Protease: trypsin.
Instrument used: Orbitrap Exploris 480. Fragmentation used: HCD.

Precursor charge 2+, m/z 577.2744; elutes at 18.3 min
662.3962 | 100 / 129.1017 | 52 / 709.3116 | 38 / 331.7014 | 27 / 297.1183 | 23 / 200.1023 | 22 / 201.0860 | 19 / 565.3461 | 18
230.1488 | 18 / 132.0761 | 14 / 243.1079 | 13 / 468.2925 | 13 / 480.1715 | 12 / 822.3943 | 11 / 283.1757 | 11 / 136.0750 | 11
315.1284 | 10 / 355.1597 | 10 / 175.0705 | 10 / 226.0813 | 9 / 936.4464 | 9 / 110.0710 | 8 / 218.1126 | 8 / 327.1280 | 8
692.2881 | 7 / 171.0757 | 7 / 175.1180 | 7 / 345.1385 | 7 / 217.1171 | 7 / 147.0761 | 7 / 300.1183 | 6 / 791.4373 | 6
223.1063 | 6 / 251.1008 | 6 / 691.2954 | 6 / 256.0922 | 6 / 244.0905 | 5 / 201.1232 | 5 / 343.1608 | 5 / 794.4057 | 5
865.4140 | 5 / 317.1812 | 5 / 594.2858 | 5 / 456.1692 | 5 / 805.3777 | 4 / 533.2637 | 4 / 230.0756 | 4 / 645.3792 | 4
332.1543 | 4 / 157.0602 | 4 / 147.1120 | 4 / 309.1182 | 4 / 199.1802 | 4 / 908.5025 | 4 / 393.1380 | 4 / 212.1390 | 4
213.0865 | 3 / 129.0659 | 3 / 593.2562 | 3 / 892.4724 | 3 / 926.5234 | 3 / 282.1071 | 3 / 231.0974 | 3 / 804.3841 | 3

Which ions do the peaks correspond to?
136.0750	imm(Y)
200.1023	y2-H2O
201.0860	y2-NH3
212.1390	b2-H2O
218.1126	y2
230.1488	b2
315.1284	y3-NH3
317.1812	b3
332.1543	y3
343.1608	int. NDI
355.1597	b6(2+)
393.1380	int. YND
480.1715	int. SYND
594.2858	b5
691.2954	b6-H2O
692.2881	b6-NH3
709.3116	b6
794.4057	a7
804.3841	b7-H2O
822.3943	b7
936.4464	b8

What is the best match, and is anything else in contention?
TKSYNDINQA
Est. probability: 99%
Likely also present: SSSTEPPPPVR/2 at m/z 577.30, with b2 175.0705, y1 175.1180, y4 468.2925, y5 565.3461, y6 662.3962, y7 791.4373